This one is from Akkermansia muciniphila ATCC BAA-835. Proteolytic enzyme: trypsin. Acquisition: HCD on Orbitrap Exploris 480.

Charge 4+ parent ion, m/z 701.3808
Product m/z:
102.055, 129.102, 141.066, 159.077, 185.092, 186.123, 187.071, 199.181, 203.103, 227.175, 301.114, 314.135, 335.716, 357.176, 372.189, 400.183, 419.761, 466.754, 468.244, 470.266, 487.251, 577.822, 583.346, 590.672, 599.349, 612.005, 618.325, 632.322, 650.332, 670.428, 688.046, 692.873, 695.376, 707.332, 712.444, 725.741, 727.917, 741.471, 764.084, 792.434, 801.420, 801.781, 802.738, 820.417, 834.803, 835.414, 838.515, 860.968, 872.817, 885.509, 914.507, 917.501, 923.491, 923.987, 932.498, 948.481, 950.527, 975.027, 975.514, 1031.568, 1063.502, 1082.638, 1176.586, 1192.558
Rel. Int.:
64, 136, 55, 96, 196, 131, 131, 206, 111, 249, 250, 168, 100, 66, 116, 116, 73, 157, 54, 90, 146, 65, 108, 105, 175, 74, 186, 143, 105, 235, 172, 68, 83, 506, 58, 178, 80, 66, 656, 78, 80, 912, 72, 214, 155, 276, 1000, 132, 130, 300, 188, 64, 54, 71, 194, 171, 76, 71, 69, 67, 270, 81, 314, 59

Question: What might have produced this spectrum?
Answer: GENVIDILDLHEKEPKPVRGMKER
Estimated confidence: 99%

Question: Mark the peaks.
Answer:
102.055,E immonium
159.077,a2
187.071,b2
301.114,b3
372.189,a4
400.183,b4
599.349,y10 2+
612.005,y15 3+
688.046,y17 3+
725.741,y18 3+
727.917,y12 2+
764.084,y19 3+
792.434,y13 2+
801.781,y20 3+
834.803,y21 3+
860.968,y14 2+
872.817,y22 3+
917.501,y15 2+
975.027,y16 2+
1031.568,y17 2+
1082.638,y9-H2O

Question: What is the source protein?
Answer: Beta-galactosidase (Amuc_0771, B2UQ71), residues 604 to 627.

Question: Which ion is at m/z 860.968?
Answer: m/z 860.968, ion y14 2+, the last 14 residues (HEKEPKPVRGMKER), charge 2+.